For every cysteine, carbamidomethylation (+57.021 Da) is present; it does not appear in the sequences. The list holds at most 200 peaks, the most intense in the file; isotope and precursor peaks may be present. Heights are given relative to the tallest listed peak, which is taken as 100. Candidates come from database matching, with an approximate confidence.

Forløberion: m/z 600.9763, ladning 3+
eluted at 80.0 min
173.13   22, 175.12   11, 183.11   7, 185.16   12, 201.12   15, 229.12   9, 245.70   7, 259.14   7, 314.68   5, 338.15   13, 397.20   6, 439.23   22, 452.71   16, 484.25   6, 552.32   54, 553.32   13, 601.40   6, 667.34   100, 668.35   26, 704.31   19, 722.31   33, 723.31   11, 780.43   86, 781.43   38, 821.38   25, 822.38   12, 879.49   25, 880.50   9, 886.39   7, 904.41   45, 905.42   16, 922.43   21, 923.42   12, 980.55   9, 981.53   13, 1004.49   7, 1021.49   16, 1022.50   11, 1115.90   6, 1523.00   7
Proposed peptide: EAHPGTEVTVLDLYTR (confidence 99%)
Precursor mass error: +0.9 ppm | Backbone bonds with an ion: 9 of 15 | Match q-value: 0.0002 | Protein match: palmitoyl-CoA hydrolase (RvY_08135-1, A0A1D1V4Q4) | Protein's organism: Ramazzottius varieornatus | Measured neutral mass: 1799.907 Da
What each peak is:
* 667.34 = y5+
* 780.43 = y6+
* 552.32 = y4+
* 904.41 = b9-H2O+
* 781.43 = y6+ M+1
* 722.31 = b7+
* 821.38 = b8+
* 879.49 = y7+
* 439.23 = y3+
* 173.13 = internal VT-CO
* 922.43 = b9+
* 704.31 = b7-H2O+
* 1021.49 = b10+
* 452.71 = b9-H2O++
* 905.42 = b9-H2O+ M+1
* 201.12 = internal VT
* 553.32 = y4+ M+1
* 338.15 = b3+
* 822.38 = b8+ M+1
* 1022.50 = b10+ M+1
* 175.12 = y1+
* 980.55 = y8+
* 880.50 = y7+ M+1
* 229.12 = internal EV
* 259.14 = y2-NH3+
* 183.11 = internal VT-H2O

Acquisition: The study covers Ramazzottius varieornatus and Hypsibius exemplaris. Sample details: material: storage cells; treatment: starved 48 h. Peptides were produced with trypsin as the protease. Setup: Orbitrap Exploris 480, HCD.